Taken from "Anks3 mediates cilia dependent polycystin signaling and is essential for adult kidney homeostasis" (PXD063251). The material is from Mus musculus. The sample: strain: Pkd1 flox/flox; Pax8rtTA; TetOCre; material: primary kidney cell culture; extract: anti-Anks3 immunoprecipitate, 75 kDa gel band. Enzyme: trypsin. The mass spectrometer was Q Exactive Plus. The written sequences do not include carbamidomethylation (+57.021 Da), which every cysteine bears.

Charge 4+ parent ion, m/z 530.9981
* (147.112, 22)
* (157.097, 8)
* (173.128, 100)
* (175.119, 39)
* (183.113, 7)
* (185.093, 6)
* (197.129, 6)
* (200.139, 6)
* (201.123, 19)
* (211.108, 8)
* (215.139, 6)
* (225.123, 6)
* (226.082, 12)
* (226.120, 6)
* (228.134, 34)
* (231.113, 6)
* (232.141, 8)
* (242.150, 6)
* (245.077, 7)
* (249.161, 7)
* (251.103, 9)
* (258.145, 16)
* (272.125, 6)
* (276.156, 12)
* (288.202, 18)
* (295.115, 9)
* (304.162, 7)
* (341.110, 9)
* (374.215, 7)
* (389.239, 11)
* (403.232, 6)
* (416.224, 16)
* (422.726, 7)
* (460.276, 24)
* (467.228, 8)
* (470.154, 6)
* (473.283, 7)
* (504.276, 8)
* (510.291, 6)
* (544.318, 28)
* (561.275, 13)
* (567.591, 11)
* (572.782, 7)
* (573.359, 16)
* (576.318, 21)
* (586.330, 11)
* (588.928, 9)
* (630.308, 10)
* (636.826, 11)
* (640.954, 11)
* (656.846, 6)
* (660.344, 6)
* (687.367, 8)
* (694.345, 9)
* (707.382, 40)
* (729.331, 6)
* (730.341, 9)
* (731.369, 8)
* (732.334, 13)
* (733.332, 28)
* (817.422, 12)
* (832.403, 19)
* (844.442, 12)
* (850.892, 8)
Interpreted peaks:
m/z 173.128: a2
m/z 175.119: y1
m/z 183.113: b2-H2O
m/z 201.123: b2
m/z 258.145: b3
m/z 272.125: internal GVD
m/z 374.215: y3
m/z 422.726: y7 2+
m/z 473.283: y4
m/z 544.318: y5
m/z 572.782: y10 2+
m/z 588.928: y15 3+
m/z 636.826: y11 2+
m/z 640.954: y17 3+
m/z 694.345: y12 2+
m/z 707.382: y6
m/z 844.442: y7
Potential peptides: {"SLGVDM(ox)DDKN(deam)NAHYAVQAR": "50%", "SLGVDM(ox)DDKNN(deam)AHYAVQAR": "45%"}
Source protein: GTP-binding protein 4 (Gtpbp4, Q99ME9) | Location: 526-544 | Species: Mus musculus | Observed mass: 2119.963 Da